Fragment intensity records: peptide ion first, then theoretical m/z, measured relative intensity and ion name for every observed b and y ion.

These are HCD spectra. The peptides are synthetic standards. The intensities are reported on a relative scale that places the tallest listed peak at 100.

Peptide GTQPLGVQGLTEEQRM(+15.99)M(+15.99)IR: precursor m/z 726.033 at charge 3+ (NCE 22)
159.076 10 b2+
175.119 1 y1+
287.135 40 b3+
384.188 2 b4+
433.720 1 y6++
497.272 5 b5+
554.293 1 b6+
562.763 1 y8++
613.287 1 y9++
653.362 2 b7+
669.829 1 y10++
698.340 5 y11++
762.369 10 y12++
781.420 1 b8+
811.903 4 y13++
840.414 17 y14++
896.956 4 y15++
945.482 100 y16++
1001.490 1 b18++
1009.512 1 y17++

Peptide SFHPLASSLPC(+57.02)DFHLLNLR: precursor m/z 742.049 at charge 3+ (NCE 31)
175.119 38 y1+
235.113 13 b4++
288.203 8 y2+
372.167 100 b3+
383.240 13 y6++
402.246 12 y3+
456.774 6 y7++
514.288 5 y8++
515.330 28 y4+
582.303 6 b5+
594.303 12 y9++
628.414 30 y5+
642.830 66 y10++
653.341 11 b6+
699.372 8 y11++
742.888 64 y12++
765.473 15 y6+
786.404 8 y13++
821.922 13 y14++
827.405 7 b8+
878.464 10 y15++
912.541 18 y7+
926.991 39 y16++
940.489 8 b9+
1027.568 15 y8+
1187.599 11 y9+
1284.652 98 y10+
1484.768 7 y12+
1571.800 7 y13+

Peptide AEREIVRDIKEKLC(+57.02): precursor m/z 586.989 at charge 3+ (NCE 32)
179.048 100 y1+
201.087 3 b2+
292.133 27 y2+
339.186 1 y5++
357.188 2 b3+
395.728 3 y6++
420.228 6 y3+
427.746 7 b7++
485.259 22 b8++
486.231 3 b4+
541.801 3 b9++
549.270 5 y4+
580.826 1 y9++
599.315 2 b5+
605.849 14 b10++
637.368 4 y10++
670.370 17 b11++
677.365 3 y5+
698.383 2 b6+
701.890 3 y11++
734.418 78 b12++
790.449 3 y6+
790.960 55 b13++
905.476 2 y7+
969.511 2 b8+

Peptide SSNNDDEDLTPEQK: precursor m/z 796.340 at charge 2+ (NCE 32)
147.113 3 y1+
175.071 4 b2+
275.171 14 y2+
289.114 2 b3+
403.157 2 b4+
404.214 4 y3+
501.267 100 y4+
518.184 3 b5+
602.314 22 y5+
715.398 8 y6+
762.254 1 b7+
830.425 11 y7+
877.281 1 b8+
959.468 7 y8+
990.365 1 b9+
1074.495 9 y9+
1091.412 1 b10+
1189.522 8 y10+
1303.565 4 y11+
1417.608 1 y12+

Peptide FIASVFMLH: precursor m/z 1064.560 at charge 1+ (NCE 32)
156.077 100 y1+
261.160 16 b2+
269.161 25 y2+
332.197 8 b3+
400.201 12 y3+
419.229 11 b4+
518.297 8 b5+
547.270 14 y4+

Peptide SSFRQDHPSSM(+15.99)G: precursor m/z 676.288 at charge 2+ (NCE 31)
223.075 6 y2+
310.107 10 y3+
429.696 16 b7++
478.241 10 b4+
494.192 44 y5+
521.739 18 b9++
565.255 8 b10++
638.772 7 b11++
721.326 45 b6+
858.385 100 b7+

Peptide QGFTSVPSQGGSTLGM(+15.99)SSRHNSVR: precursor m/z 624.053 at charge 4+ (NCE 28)
175.119 2 y1+
186.087 2 b2+
333.156 2 b3+
434.203 2 b4+
483.241 2 y13+++
521.255 6 y15+++
563.941 2 y16+++
573.775 13 y10++
620.304 17 b6+
625.303 100 y18+++
630.317 8 y11++
658.325 5 y19+++
680.841 9 y12++
724.357 11 y13++
752.868 18 y14++
781.379 52 y15++
804.389 2 b8+
845.408 12 y16++
888.924 13 y17++
937.450 11 y18++

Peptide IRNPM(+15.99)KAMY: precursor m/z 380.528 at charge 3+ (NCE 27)
182.081 94 y1+
192.621 2 b3++
241.148 2 b4++
270.192 21 b2+
313.122 10 y2+
378.675 79 y6++
384.235 100 b3+
414.231 46 b7++
479.752 20 b8++
512.254 16 y4+
513.747 32 y8++
628.324 16 b5+
659.289 8 y5+
756.419 3 b6+
827.456 2 b7+

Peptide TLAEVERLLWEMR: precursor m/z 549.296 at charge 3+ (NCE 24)
215.139 16 b2+
286.176 2 b3+
306.159 2 y2+
400.219 1 b7++
415.219 1 b4+
435.202 1 y3+
456.761 1 b8++
502.279 1 y7++
566.800 2 y8++
616.334 6 y9++
621.281 3 y4+
680.856 13 y10++
716.374 100 y11++
772.916 4 y12++
912.515 1 b8+
1025.599 1 b9+

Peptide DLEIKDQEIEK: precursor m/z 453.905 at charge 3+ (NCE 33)
147.113 77 y1+
229.118 58 b2+
276.155 45 y2+
358.161 9 b3+
389.239 27 y3+
445.235 87 y7++
501.777 48 y8++
518.282 17 y4+
566.298 21 y9++
622.840 3 y10++
646.341 25 y5+
714.367 1 b6+
761.368 100 y6+
889.463 56 y7+
1002.547 2 y8+

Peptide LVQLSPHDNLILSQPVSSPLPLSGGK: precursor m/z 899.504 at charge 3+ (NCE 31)
147.113 5 y1+
204.134 4 y2+
213.160 7 b2+
261.156 6 y3+
341.218 11 b3+
348.188 14 y4+
384.734 2 y8++
454.302 16 b4+
461.272 3 y5+
502.762 5 b9++
558.325 77 y6+
569.827 36 y12++
615.846 23 b11++
671.409 3 y7+
672.388 5 b12++
715.904 3 b13++
768.461 54 y8+
779.933 2 b14++
855.493 29 y9+
890.473 7 b8+
942.525 68 y10+
1004.516 11 b9+
1013.552 3 b19++
1041.594 16 y11+
1117.600 12 b10+
1118.620 8 b21++
1138.647 100 y12+
1230.684 21 b11+
1343.768 13 b12+
1353.737 12 y14+
1430.800 7 b13+
1558.859 11 b14+

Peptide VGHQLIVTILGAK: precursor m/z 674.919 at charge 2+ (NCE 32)
147.113 20 y1+
157.097 2 b2+
218.150 12 y2+
275.171 39 y3+
294.156 73 b3+
388.255 32 y4+
422.215 42 b4+
424.753 3 b8++
481.295 2 b9++
501.340 11 y5+
528.345 2 y10++
535.299 36 b5+
566.348 1 b11++
596.874 100 y11++
602.387 26 y6+
625.385 27 y12++
648.383 22 b6+
701.456 39 y7+
747.451 12 b7+
814.540 57 y8+
848.499 11 b8+
927.624 76 y9+
961.583 6 b9+
1055.682 61 y10+
1074.667 3 b10+
1131.688 3 b11+
1192.741 1 y11+
1202.726 1 b12+

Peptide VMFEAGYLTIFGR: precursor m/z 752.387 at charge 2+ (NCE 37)
175.119 18 y1+
231.116 51 b2+
232.140 10 y2+
378.185 6 b3+
379.209 18 y3+
492.293 12 y4+
593.341 31 y5+
706.425 38 y6+
869.488 24 y7+
926.509 88 y8+
997.547 100 y9+
1126.589 51 y10+
1273.658 59 y11+
1404.698 3 y12+